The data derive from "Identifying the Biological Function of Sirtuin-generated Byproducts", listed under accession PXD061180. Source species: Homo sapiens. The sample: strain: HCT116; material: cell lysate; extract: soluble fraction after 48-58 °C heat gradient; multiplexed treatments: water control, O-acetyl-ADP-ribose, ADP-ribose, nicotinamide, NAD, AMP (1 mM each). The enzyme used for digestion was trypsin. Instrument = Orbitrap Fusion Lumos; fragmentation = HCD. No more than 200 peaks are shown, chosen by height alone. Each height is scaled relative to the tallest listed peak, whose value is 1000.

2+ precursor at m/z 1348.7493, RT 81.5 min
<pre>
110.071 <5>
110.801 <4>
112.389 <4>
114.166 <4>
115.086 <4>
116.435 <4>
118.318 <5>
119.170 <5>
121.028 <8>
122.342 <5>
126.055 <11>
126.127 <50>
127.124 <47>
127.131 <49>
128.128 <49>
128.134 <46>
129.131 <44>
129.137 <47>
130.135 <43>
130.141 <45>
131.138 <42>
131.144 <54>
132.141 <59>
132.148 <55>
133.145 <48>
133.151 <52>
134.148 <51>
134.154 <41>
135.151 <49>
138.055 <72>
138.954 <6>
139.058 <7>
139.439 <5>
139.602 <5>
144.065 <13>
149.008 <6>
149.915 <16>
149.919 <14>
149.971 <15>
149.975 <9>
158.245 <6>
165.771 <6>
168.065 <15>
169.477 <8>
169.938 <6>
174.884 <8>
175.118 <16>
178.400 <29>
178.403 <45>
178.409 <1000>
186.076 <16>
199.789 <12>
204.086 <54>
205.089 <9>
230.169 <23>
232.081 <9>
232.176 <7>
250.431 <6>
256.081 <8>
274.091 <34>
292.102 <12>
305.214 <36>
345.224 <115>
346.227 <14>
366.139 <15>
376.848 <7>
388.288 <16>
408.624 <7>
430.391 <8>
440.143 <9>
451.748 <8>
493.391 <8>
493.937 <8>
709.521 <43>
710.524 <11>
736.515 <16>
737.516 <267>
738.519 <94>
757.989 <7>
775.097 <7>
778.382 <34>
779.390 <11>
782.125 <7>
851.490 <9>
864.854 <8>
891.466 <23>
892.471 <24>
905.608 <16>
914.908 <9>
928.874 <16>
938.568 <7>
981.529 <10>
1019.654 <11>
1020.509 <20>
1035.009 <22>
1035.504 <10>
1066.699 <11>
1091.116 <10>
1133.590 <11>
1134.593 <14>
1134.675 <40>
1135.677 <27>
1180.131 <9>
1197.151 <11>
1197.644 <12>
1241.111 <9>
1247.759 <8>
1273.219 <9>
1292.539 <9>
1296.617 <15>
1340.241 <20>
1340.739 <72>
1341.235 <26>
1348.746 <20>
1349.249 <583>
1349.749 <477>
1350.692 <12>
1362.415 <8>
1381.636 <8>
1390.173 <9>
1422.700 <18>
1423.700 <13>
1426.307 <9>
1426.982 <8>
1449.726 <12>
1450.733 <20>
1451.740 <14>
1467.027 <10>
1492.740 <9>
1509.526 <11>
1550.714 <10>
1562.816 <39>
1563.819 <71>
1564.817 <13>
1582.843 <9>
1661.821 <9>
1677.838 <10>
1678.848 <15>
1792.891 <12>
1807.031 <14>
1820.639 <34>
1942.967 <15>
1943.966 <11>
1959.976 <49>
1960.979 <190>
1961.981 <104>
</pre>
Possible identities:
- [TMTpro]-K[TMTpro]PANDITSQLEINFGDLGR	99%
Mass error: +1.9 ppm
Bonds covered: 11 of 18
Species: Homo sapiens
Order taken from the database: P2-A3, T7-Q9, N13-D16, L17-G18
Identified fragments: 126.13 is reporter ion; 127.12 is reporter ion; 127.13 is reporter ion; 128.13 is reporter ion; 128.13 is reporter ion; 129.13 is reporter ion; 129.14 is reporter ion; 130.14 is reporter ion; 130.14 is reporter ion; 131.14 is reporter ion; 131.14 is reporter ion; 132.14 is reporter ion; 132.15 is reporter ion; 133.15 is reporter ion; 133.15 is reporter ion; 134.15 is reporter ion; 134.15 is reporter ion; 135.15 is reporter ion; 175.12 is y(1)+; 305.21 is cleaved tag; 345.22 is y(3)+; 346.23 is y(3)+ isotope; 709.52 is a(1)+; 710.52 is a(1)+ isotope; 737.52 is b(1)+; 738.52 is b(1)+ isotope; 778.38 is y(7)+; 779.39 is y(7)+ isotope; 891.47 is y(8)+; 892.47 is y(8)+ isotope; 905.61 is b(3)+; 1019.65 is b(4)+; 1020.51 is y(9)+; 1133.59 is y(10)+; 1134.59 is y(10)+ isotope; 1134.68 is b(5)+; 1135.68 is b(5)+ isotope; 1247.76 is b(6)+; 1340.24 is precursor-NH3++; 1348.75 is precursor++; 1449.73 is y(13)+; 1450.73 is y(13)+ isotope; 1451.74 is y(13)+ 2nd isotope; 1562.82 is y(14)+; 1563.82 is y(14)+ isotope; 1564.82 is y(14)+ 2nd isotope; 1677.84 is y(15)+; 1678.85 is y(15)+ isotope; 1959.98 is y(18)+